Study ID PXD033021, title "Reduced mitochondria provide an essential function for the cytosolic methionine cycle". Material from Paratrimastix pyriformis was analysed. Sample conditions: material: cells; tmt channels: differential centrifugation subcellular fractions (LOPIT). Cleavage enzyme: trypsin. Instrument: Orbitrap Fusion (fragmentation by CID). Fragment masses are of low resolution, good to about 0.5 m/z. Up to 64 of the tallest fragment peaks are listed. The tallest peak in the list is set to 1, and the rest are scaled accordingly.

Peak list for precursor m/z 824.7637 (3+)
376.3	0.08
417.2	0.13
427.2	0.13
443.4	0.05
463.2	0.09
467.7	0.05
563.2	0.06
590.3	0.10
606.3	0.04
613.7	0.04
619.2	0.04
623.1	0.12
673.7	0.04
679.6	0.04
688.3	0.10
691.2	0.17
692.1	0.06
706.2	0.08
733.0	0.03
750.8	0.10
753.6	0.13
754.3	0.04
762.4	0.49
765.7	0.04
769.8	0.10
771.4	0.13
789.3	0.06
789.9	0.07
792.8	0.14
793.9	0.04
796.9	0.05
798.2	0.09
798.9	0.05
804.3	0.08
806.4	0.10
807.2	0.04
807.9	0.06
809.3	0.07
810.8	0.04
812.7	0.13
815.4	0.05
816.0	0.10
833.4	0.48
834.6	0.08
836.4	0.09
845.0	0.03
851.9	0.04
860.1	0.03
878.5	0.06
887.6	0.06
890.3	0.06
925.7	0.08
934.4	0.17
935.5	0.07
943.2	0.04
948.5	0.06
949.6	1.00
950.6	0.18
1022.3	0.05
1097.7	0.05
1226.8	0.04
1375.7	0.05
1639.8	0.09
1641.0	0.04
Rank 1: (tmt)-AYVSDAIPAEEYTPLC(cam)SK(tmt)
Conf.: 0.99
Close rivals: none in contention
PTMs: a TMT 6/10/11-plex tag on the N-terminus, carbamidomethylation on C16 and a TMT 6/10/11-plex tag on K18
Calculated monoisotopic mass: 2471.2660 Da
Error: +1.3 ppm
Matched intensity: 55%
Cleavages seen: 9 of 17
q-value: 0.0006
Measured neutral mass: 2471.269 Da
Stretches of unproven order: A1-V3, S4-A6, P8-E11, P14-L15
Interpreted peaks:
m/z 376.3: y(1)
m/z 417.2: y(5)++
m/z 463.2: y(2)
m/z 467.7: y(6)++
m/z 563.2: b(3)
m/z 606.3: y(3)-NH3
m/z 688.3: b(11)++
m/z 762.4: y(11)++
m/z 769.8: b(12)++
m/z 815.4: y(5)-H2O
m/z 833.4: y(5)
m/z 834.6: y(5) iso1
m/z 836.4: b(6)
m/z 860.1: b(14)-H2O++
m/z 925.7: b(15)++
m/z 934.4: y(6)
m/z 935.5: y(6) iso1
m/z 949.6: b(7)
m/z 950.6: b(7) iso1
m/z 1097.7: y(7)
m/z 1375.7: b(11)
m/z 1639.8: b(13)
m/z 1641.0: b(13) iso1